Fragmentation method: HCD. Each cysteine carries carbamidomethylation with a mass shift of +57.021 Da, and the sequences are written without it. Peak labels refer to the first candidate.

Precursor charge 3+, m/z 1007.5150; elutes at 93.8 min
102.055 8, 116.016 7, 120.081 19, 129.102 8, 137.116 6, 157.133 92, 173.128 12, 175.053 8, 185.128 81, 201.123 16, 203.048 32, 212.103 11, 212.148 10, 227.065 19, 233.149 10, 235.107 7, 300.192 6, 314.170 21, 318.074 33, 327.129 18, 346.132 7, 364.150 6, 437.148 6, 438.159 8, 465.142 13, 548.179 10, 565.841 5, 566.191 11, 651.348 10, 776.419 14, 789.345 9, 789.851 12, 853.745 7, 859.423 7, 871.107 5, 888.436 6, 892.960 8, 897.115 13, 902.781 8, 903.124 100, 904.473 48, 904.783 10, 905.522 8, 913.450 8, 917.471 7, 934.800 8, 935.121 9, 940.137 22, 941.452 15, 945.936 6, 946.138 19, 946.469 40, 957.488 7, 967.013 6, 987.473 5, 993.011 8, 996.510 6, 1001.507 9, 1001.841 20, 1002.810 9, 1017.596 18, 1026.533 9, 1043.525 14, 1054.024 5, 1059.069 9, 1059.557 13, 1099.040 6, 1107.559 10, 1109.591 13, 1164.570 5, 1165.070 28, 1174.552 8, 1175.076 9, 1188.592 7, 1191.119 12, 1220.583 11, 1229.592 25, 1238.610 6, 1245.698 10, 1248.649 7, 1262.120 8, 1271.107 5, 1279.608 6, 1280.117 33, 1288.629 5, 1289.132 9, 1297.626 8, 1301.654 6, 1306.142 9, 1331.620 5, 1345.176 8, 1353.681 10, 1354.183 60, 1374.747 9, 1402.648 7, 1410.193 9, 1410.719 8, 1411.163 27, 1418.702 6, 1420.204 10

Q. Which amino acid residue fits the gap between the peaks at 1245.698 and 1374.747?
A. Observed 129.049, residue mass 129.043, matched to glutamate (E).

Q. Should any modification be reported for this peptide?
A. Modifications to report: none.

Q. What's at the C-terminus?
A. Leucine or isoleucine [L/I].

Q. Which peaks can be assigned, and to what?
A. 102.06 -> imm. E | 157.13 -> a2 | 185.13 -> b2 | 233.15 -> y2 | 314.17 -> b3 | 327.13 -> PND internal | 565.84 -> y10++ | 776.42 -> y7 | 888.44 -> b16++ | 903.12 -> y24+++ | 945.94 -> b17++ | 946.14 -> y25+++ | 946.47 -> y25+++ 13C | 957.49 -> y17-H2O++ | 1001.51 -> precursor-H2O+++ | 1001.84 -> precursor-NH3+++ | 1017.60 -> y9 | 1059.07 -> y19++ | 1109.59 -> y20++ | 1188.59 -> b11 | 1191.12 -> y21++ | 1245.70 -> y11 | 1248.65 -> y22++ | 1345.18 -> y24-H2O++ | 1354.18 -> y24++ | 1374.75 -> y12 | 1410.19 -> y25-NH3++ | 1418.70 -> y25++

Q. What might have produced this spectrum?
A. AIEPNDYTGKVSEEIEDIIKKGETQTL (very high)